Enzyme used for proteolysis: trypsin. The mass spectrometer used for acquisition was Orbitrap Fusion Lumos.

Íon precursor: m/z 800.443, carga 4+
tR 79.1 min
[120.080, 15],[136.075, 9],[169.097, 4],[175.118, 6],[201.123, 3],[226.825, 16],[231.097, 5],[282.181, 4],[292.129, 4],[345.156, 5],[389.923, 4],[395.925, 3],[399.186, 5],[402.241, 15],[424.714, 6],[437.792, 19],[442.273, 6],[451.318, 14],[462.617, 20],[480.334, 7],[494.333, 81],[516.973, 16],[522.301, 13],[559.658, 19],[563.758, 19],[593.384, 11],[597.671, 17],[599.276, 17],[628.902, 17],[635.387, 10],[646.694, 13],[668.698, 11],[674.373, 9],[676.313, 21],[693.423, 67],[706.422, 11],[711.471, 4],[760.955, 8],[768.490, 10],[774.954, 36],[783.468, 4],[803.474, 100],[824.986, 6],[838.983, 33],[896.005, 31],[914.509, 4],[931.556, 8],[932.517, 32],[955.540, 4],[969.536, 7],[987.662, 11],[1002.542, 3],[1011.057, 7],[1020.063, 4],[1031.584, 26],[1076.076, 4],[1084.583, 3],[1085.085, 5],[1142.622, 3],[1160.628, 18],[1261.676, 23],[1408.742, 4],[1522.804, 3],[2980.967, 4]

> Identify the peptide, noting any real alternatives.
1. [+304.2071]-HK[+304.2071]IPTAEYQNFTEVEPALAYLR (prob. 99%)

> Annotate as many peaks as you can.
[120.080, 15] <imm(F)>,[136.075, 9] <imm(Y)>,[169.097, 4] <PA internal>,[175.118, 6] <y1>,[201.123, 3] <?>,[226.825, 16] <?>,[231.097, 5] <TE internal>,[282.181, 4] <PAL internal>,[292.129, 4] <YQ internal>,[345.156, 5] <?>,[389.923, 4] <?>,[395.925, 3] <b5(3+)>,[399.186, 5] <PTAE internal>,[402.241, 15] <y7(2+)>,[424.714, 6] <?>,[437.792, 19] <b2(2+)>,[442.273, 6] <b1>,[451.318, 14] <?>,[462.617, 20] <b7(3+)>,[480.334, 7] <?>,[494.333, 81] <b3(2+)>,[516.973, 16] <b8(3+)>,[522.301, 13] <y4>,[559.658, 19] <b9(3+)>,[563.758, 19] <?>,[593.384, 11] <b5(2+)>,[597.671, 17] <b10(3+)>,[599.276, 17] <?>,[628.902, 17] <b6(2+)>,[635.387, 10] <y5>,[646.694, 13] <b11(3+)>,[668.698, 11] <?>,[674.373, 9] <?>,[676.313, 21] <?>,[693.423, 67] <b7(2+)>,[706.422, 11] <y6>,[711.471, 4] <?>,[760.955, 8] <?>,[768.490, 10] <?>,[774.954, 36] <b8(2+)>,[783.468, 4] <?>,[803.474, 100] <y7>,[824.986, 6] <?>,[838.983, 33] <b9(2+)>,[896.005, 31] <b10(2+)>,[914.509, 4] <y8-H2O>,[931.556, 8] <?>,[932.517, 32] <y8>,[955.540, 4] <?>,[969.536, 7] <b11(2+)>,[987.662, 11] <b3>,[1002.542, 3] <?>,[1011.057, 7] <b12-H2O(2+)>,[1020.063, 4] <b12(2+)>,[1031.584, 26] <y9>,[1076.076, 4] <b13-NH3(2+)>,[1084.583, 3] <b13(2+)>,[1085.085, 5] <b13(2+) iso1>,[1142.622, 3] <y10-H2O>,[1160.628, 18] <y10>,[1261.676, 23] <y11>,[1408.742, 4] <y12>,[1522.804, 3] <?>,[2980.967, 4] <?>

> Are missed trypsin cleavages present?
1 left uncut: after K2.

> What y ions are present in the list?
y1, y4, y5, y6, y7, y8, y9, y10, y11 and y12.

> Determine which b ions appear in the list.
b1, b2, b3, b5, b6, b7, b8, b9, b10, b11, b12 and b13.